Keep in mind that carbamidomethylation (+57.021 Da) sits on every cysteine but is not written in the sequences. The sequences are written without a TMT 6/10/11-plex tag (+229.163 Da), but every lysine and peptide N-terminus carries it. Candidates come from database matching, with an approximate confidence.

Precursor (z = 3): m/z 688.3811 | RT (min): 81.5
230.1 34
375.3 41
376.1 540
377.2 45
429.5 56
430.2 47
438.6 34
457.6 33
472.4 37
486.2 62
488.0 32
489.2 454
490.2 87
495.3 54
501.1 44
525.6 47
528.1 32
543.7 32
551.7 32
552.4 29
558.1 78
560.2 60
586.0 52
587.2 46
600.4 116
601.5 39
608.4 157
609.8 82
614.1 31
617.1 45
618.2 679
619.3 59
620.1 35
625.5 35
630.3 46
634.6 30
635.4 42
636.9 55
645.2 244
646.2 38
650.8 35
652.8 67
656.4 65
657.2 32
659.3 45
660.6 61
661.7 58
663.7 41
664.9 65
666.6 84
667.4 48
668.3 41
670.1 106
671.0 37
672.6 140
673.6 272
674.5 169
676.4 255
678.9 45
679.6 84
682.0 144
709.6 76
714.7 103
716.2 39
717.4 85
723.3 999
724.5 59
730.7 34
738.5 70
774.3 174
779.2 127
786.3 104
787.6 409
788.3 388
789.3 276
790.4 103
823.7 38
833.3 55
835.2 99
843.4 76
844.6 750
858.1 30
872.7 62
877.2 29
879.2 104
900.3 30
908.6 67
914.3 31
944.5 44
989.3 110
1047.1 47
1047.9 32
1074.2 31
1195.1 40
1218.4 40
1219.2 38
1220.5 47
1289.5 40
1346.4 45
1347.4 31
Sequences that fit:
1. TSEEISLNDAGVELK: 99%
PTMs: only the fixed ones | Chemical formula: C83[13C]8H153N19[15N]2O32 | Monoisotopic mass: 2062.1200 Da | Error: +0.7 ppm | Intensity explained: 52% | Backbone bonds with an ion: 7 of 14 | Source protein: Golgin subfamily B member 1 (GOLGB1, Q14789) | Location: 648-662 | Precursor neutral mass: 2062.121 Da
Explained peaks: y1 = 376.1, y2 = 489.2, y3 = 618.2, y4 = 717.4, y5 = 774.3, b7 = 989.3, b9 = 1218.4, b9^2+ = 609.8, b10 = 1289.5, b10^2+ = 645.2, b11 = 1346.4, b11^2+ = 673.6, b12^2+ = 723.3, b13^2+ = 787.6, b14^2+ = 844.6, b14-18^2+ = 835.2, b12-18^2+ or b12-17^2+ = 714.7, b13-18^2+ or b13-17^2+ = 779.2, y1 isotope = 377.2, y2 isotope = 490.2, y3 isotope = 619.3, b9 isotope = 1219.2, b11 isotope = 1347.4

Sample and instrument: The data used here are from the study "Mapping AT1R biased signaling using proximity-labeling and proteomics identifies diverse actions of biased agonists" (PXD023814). Derived from Homo sapiens. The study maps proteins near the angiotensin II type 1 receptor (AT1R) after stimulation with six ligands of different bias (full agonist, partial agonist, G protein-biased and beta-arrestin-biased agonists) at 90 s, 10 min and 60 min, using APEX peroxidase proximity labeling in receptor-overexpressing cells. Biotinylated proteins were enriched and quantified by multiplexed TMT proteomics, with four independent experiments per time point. Proteins were proteolysed with trypsin. Peptide fragmentation: CID. Low-resolution MS/MS; allow 0.5 m/z on fragment masses.